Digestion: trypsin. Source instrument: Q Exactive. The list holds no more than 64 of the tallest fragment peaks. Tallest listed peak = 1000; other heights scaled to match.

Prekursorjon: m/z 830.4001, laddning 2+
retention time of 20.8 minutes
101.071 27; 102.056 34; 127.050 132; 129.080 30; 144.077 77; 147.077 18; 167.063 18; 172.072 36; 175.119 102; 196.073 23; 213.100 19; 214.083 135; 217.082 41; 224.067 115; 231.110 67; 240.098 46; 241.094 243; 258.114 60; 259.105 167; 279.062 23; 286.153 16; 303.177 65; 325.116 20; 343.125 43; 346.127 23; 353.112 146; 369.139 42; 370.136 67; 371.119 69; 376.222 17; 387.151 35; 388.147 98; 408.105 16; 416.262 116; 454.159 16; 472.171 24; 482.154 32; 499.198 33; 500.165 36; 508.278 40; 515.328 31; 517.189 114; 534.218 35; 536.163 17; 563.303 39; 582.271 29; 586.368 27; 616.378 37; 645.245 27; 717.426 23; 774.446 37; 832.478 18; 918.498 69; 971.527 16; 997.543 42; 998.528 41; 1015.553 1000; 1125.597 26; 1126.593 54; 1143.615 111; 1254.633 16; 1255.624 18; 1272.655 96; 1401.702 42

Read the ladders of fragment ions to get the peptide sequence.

Precursor record: m/z 830.4001 | charge 2+ | neutral mass 1658.786 Da.

Reading the y ions from the C-terminus, with water plus a proton (19.018) as the start:
y1 175.119: +156.101 = R
y2 303.177: +128.058 = Q
y3 416.262: +113.085 = L/I
y4 515.328: +99.066 = V
y5 616.378: +101.050 = T
y6 717.426: +101.048 = T
y7 774.446: +57.020 = G
y9 918.498: +144.052 = tentatively G + S, order unknown
y10 1015.553: +97.055 = P
y11 1143.615: +128.062 = Q
y12 1272.655: +129.040 = E
y13 1401.702: +129.047 = E
Interval from the last y ion to the full peptide (MH+): 258.09 = possibly E + E

b series, reading in from the N-terminus, initial value a proton (1.007):
b1 172.072: +171.065 = N with the terminal +57.02
b2 259.105: +87.033 = S
b3 388.147: +129.042 = E
b4 517.189: +129.042 = E
b5 645.245: +128.056 = Q

What the steps support is (+57.02)-NSEEQP<gap 144.052>GTTVLQR; they leave the rest open. L stands for leucine or isoleucine, which have the same mass.

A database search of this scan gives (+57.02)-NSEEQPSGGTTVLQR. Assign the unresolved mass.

144.052: SG, 144.053 by calculation
Whole peptide: calculated 1658.786 Da, measured 1658.786.

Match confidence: 90%
Fragment assignments: 1015.553 [y10]; 241.094 [b2-H2O]; 259.105 [b2]; 416.262 [y3]; 517.189 [b4]; 1143.615 [y11]; 175.119 [y1]; 388.147 [b3]; 1272.655 [y12]; 144.077 [a1]; 918.498 [y9]; 371.119 [b3-NH3]; 231.110 [a2]; 370.136 [b3-H2O]; 303.177 [y2]; 1126.593 [y11-NH3]; 1401.702 [y13]; 997.543 [y10-H2O]; 369.139 [int EEQ-H2O]; 217.082 [int SE]; 998.528 [y10-NH3]; 508.278 [y10++]; 563.303 [y11-H2O++]; 616.378 [y5]; 774.446 [y7]; 500.165 [b4-NH3]; 172.072 [b1]; 387.151 [int EEQ]; 102.056 [immonium E]; 515.328 [y4]; 645.245 [b5]; 101.071 [immonium Q]; 1125.597 [y11-H2O]; 717.426 [y6]; 346.127 [int SEE]; 1255.624 [y12-NH3]; 286.153 [y2-NH3]; 1254.633 [y12-H2O]